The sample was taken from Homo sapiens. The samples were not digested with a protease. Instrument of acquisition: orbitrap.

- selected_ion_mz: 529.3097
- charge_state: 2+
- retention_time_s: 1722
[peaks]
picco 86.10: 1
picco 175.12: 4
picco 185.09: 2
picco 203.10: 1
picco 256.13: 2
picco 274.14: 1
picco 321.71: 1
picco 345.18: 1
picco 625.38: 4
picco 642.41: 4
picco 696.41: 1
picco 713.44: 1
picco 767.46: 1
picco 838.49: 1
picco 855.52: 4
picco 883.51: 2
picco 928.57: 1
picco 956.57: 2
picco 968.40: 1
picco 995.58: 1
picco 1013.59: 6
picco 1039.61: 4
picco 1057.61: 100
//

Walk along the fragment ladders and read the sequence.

The precursor appears at m/z 529.3097 with charge 2+; its neutral mass is 1056.605 Da.

The y ions, taken from the C-terminus, build up from water plus a proton (19.018):
y1 175.12: +156.10 = R
y(n) 642.41: +467.29 = an open gap
y(n) 713.44: +71.03 = A
y(n) 855.52: +142.08 = maybe A + A
y(n) 956.57: +101.05 = T
Remaining mass between the last y ion and MH+: 101.04 = T

Starting from a proton (1.007), the b series reads from the N-terminus:
b2 203.10: +202.09 = possibly A + M, or C + V, or T + T (order not shown)
b3 274.14: +71.04 = A
b4 345.18: +71.04 = A
b(n) 883.51: +538.33 = an open gap
Spacing between the final b ion and MH+ minus water: 156.09 = R

Sequence with mass gaps: TTAAA[467.29]R.

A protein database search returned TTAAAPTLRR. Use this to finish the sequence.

Gap 467.29 -> PTLR (467.286)
Total: 1056.604 Da calculated, 1056.605 Da from the precursor.

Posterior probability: 99%
Annotated peaks:
ion	m/z
precursor	1057.61
y1	175.12
y8	855.52
y5-NH3	625.38
y5	642.41
b3-H2O	256.13
b9	883.51
y9	956.57
b2-H2O	185.09
b4	345.18
y8-NH3	838.49
b2	203.10
imm(L/I)	86.10
y7-NH3	767.46
y6	713.44
y5^2	321.71
b3	274.14
y6-NH3	696.41